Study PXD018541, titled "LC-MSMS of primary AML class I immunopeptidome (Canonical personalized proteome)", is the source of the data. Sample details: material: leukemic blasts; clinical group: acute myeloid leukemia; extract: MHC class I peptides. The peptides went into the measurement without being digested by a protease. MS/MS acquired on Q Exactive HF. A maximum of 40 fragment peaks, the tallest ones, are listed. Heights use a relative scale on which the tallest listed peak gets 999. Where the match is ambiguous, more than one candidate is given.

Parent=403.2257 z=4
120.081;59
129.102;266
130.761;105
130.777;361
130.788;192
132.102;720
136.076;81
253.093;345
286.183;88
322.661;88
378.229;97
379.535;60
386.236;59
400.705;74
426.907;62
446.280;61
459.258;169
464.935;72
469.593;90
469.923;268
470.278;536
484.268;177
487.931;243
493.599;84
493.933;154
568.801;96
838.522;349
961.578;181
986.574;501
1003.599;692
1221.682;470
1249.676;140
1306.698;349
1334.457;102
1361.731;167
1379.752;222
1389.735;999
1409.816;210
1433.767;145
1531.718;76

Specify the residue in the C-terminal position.
It is leucine or isoleucine (L/I).

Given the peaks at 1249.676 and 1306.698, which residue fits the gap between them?
The gap comes to 57.022. The residue that fits is glycine (G), residue mass 57.021.

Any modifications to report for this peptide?
No, there is none to report.

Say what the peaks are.
132.102 is y1 +L, 253.093 is b2 +HD, 400.705 is b6^2, 568.801 is b9^2 +KAH, 379.535 is b9^3, 1249.676 is b10 +L, 1306.698 is b11 +G, 469.923 is b12^3 +T, 493.599 is b13^3 +A, 1389.735 is b12-H2O, 1221.682 is a10, 136.076 is imm Y

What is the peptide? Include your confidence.
HDKQYKKAHLGTAL
Probability: 0.99

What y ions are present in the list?
y1.